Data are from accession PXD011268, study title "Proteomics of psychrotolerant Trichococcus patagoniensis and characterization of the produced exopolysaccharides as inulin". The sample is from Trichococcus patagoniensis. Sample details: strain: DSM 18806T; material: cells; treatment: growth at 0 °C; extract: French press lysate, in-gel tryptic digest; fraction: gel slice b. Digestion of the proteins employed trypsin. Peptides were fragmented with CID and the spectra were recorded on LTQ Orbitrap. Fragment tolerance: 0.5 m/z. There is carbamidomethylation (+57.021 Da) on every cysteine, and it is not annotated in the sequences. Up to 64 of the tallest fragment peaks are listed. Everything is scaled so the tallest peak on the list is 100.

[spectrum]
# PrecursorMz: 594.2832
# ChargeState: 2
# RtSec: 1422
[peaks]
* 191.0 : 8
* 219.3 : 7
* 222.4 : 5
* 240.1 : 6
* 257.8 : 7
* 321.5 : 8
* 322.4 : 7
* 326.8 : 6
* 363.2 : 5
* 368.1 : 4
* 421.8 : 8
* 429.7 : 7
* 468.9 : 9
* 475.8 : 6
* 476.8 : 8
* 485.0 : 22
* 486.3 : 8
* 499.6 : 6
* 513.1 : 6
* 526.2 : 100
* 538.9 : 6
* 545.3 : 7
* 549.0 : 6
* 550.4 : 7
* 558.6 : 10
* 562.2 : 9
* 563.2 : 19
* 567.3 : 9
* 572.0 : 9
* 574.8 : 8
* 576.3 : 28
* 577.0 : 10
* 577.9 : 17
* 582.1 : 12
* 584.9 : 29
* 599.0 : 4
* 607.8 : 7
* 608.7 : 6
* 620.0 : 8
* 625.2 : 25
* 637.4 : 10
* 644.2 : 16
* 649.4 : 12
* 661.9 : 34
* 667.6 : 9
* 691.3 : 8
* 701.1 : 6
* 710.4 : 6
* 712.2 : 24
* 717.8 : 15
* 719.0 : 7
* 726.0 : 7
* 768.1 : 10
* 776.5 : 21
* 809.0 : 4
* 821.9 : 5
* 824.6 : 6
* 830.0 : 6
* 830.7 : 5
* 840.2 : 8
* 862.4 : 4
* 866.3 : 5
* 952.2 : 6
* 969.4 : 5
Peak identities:
y3: 468.9
y4: 526.2
y5: 625.2
y6: 712.2
y7: 840.2
y8: 969.4
y9^2: 558.6
b5: 563.2
b6: 661.9
b8: 866.3
y8-NH3: 952.2
b6-H2O: 644.2
a2: 191.0
Peptide call: AFEQSVGFM(ox)R
Confidence: 0.99
PTMs: oxidation on M9; Elemental formula: C52H78N14O16S; Precursor mass error: +6.5 ppm; Backbone bonds with an ion: 8 of 9; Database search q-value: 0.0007; From protein: S1 motif domain-containing protein (C8U37_10567, A0A2T5IMY0); Organism: Trichococcus patagoniensis